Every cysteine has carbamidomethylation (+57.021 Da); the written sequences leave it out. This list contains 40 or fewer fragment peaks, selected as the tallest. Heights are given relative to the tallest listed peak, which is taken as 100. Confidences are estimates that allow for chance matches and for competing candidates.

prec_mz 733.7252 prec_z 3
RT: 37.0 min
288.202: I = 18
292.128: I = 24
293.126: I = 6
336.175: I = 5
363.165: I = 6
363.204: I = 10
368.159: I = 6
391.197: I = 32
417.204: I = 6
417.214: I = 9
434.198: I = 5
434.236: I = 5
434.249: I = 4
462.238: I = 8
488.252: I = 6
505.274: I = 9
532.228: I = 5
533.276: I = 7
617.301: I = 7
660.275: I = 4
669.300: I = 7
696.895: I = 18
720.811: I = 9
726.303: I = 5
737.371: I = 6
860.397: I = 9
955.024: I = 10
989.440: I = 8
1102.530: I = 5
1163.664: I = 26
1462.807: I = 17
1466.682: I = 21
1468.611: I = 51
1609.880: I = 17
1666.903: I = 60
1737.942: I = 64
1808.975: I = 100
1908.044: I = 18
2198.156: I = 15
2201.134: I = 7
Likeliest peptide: AGYVAAGFALDGVHRPITDLR (probable)
Modifications: none
Chemical formula: C99H155N29O28
Monoisotopic mass: 2198.1596 Da
Precursor error: -2.7 ppm
Matched intensity: 64%
Bonds covered: 8 of 20
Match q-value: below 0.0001
From protein: Hybrid CAP effector domain/patatin phospholipase protein (CCNA_02253, A0A0H3C8L6)
Neutral mass: 2198.154 Da
Peak labels:
m/z 288.202: y(2)
m/z 292.128: b(3)
m/z 363.204: a(4)
m/z 391.197: b(4)
m/z 434.236: a(5)
m/z 462.238: b(5)
m/z 505.274: a(6)
m/z 533.276: b(6)
m/z 737.371: b(8)
m/z 1163.664: y(10)
m/z 1462.807: y(13)
m/z 1609.880: y(14)
m/z 1666.903: y(15)
m/z 1737.942: y(16)
m/z 1808.975: y(17)
m/z 1908.044: y(18)

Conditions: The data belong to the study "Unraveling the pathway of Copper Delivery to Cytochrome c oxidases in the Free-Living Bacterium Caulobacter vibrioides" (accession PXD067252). The sample under study is from Caulobacter vibrioides NA1000. Experimental condition: strain: NA1000; material: whole cells. The digesting enzyme was trypsin. MS used: timsTOF Pro.